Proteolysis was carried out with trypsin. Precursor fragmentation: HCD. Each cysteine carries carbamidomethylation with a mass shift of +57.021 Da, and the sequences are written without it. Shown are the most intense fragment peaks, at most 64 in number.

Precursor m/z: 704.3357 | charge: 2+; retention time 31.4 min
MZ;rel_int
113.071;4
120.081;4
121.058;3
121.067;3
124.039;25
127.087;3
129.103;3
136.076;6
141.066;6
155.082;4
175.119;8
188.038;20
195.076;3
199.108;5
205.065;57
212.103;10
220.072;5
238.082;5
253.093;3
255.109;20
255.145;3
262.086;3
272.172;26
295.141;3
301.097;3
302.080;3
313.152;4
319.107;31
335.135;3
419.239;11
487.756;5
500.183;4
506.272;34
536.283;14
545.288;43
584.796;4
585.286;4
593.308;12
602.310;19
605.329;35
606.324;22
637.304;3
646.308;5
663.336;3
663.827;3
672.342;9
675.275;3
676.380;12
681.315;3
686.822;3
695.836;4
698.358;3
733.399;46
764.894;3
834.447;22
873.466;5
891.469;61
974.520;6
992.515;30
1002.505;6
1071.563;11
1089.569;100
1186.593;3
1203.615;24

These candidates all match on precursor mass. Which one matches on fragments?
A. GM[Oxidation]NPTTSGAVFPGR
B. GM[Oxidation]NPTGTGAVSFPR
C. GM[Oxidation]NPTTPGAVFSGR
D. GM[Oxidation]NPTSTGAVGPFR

B, GM[Oxidation]NPTGTGAVSFPR.

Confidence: 99%
Peak labels: imm. F 120.081, b2-CH4SO 141.066, y1 175.119, int. PT 199.108, b2 205.065, int. NP 212.103, b3-CH4SO 255.109, y2-NH3 255.145, int. M[Oxidation]N 262.086, y2 272.172, int. NPT-H2O 295.141, b3-H2O 301.097, b3-NH3 302.080, int. NPT 313.152, b3 319.107, y3 419.239, y10-H2O++ 487.756, b5-NH3 500.183, y4 506.272, y11-H2O++ 536.283, y11++ 545.288, y12-H2O++ 593.308, y12++ 602.310, parent-CH4SO++ 672.342, b7 675.275, y6 676.380, y7 733.399, y8 834.447, y9-H2O 873.466, y9 891.469, y10 992.515, y11-H2O 1071.563, y11 1089.569, y12-NH3 1186.593, y12 1203.615